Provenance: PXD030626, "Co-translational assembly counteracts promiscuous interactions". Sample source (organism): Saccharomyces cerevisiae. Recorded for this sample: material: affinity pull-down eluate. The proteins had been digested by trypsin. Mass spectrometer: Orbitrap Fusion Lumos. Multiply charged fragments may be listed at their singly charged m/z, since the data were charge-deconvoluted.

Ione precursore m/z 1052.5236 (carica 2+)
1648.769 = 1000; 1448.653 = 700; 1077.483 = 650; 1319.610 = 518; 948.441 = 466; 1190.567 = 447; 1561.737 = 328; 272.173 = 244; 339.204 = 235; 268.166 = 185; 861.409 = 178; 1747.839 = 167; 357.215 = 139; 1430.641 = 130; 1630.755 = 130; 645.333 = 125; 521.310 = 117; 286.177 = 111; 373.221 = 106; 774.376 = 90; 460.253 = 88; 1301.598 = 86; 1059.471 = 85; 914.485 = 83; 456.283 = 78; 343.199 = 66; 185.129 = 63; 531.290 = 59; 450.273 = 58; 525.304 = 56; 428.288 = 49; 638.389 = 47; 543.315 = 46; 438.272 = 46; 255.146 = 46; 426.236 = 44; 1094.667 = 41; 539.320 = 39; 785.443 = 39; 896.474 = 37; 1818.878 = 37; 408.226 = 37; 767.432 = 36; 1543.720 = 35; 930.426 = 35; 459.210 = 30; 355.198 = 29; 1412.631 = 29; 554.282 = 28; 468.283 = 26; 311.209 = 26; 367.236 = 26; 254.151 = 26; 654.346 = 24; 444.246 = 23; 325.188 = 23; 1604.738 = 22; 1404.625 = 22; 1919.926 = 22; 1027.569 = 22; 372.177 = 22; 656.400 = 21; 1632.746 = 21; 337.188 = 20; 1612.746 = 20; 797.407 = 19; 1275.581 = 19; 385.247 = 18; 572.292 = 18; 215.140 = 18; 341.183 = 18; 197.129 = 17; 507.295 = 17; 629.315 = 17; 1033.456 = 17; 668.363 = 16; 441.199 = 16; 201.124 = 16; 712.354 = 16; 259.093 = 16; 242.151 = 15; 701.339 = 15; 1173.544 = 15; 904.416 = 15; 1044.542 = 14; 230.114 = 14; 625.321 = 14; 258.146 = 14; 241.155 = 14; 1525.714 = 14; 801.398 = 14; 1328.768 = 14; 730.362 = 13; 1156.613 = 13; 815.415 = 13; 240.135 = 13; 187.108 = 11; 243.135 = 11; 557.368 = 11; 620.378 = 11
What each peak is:
185.129  b2
187.108  internal-VS
197.129  internal-LT-18
201.124  internal-SL
215.140  internal-LT
240.135  internal-AVS-18
243.135  internal-LE
255.146  y2-17
258.146  internal-AVS
259.093  internal-EE
268.166  b3-18
272.173  y2
286.177  b3
339.204  b4-18
357.215  b4
372.177  internal-LEE
373.221  y3
385.247  internal-LTAV
428.288  a5
438.272  b5-18
456.283  b5
459.210  internal-SLEE
460.253  y4
525.304  b6-18
531.290  y5
543.315  b6
638.389  b7-18
645.333  y6
656.400  b7
767.432  b8-18
774.376  y7
785.443  b8
861.409  y8
896.474  b9-18
914.485  b9
930.426  y9-18
948.441  y9
1027.569  b10
1059.471  y10-18
1077.483  y10
1156.613  b11
1173.544  y11-17
1190.567  y11
1301.598  y12-18
1319.610  y12
1430.641  y13-18
1448.653  y13
1543.720  y14-18
1561.737  y14
1630.755  y15-18
1648.769  y15
1747.839  y16
1818.878  y17
1919.926  y18
Best match: ALTAVSLEEIESSENASTPR, probability 99%
Elemental formula: C87H146N24O36; Calculated monoisotopic mass: 2103.0332 Da; Precursor mass error: -0.2 ppm; Intensity explained: 87%; Precursor neutral mass: 2103.033 Da; Order not shown by the fragments: A1-L2, P19-R20